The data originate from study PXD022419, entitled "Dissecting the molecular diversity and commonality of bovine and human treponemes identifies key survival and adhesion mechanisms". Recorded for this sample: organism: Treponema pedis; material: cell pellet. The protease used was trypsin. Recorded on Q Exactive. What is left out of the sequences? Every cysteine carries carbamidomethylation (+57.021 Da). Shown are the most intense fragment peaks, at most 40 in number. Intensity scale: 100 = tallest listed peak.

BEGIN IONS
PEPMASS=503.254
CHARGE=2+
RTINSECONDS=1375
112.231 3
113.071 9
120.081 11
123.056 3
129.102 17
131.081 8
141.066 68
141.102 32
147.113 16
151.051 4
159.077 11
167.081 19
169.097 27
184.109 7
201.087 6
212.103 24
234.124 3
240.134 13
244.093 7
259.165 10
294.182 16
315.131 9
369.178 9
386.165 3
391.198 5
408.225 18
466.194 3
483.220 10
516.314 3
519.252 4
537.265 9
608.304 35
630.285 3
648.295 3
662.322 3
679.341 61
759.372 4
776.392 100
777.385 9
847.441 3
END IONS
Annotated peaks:
- y(1), 147.113
- y(2), 294.182
- y(3), 408.225
- y(4), 537.265
- y(5), 608.304
- y(6), 679.341
- y(7), 776.392
- b(2), 159.077
- y(1)-18, 129.102
- y(3)-17, 391.198
- y(4)-18, 519.252
- y(7)-17, 759.372
- b(2)-18, 141.066
- b(3)-18, 212.103
- a(2), 131.081
- internal AP-28, 141.102
- internal AP, 169.097
- internal AE, 201.087
- internal APA, 240.134
- internal EN, 244.093
- internal AEN, 315.131
- internal PAAE, 369.178
- internal AAEN, 386.165
- internal PAAEN, 483.220
- internal PAAENF, 630.285
- Imm-F, 120.081
Potential peptides:
* GTAPAAENFK (confidence 0.99)
PTMs: none
Theoretical neutral mass: 1004.4927 Da
Share of listed intensity explained: 86%
Bonds covered: 8 of 9
Protein: Endo-1,4-beta-xylanase (TPE_0521, S5ZKA9)
Position in protein: 186-195
Neutral mass: 1004.493 Da
Residues the ladder does not order: G1-T2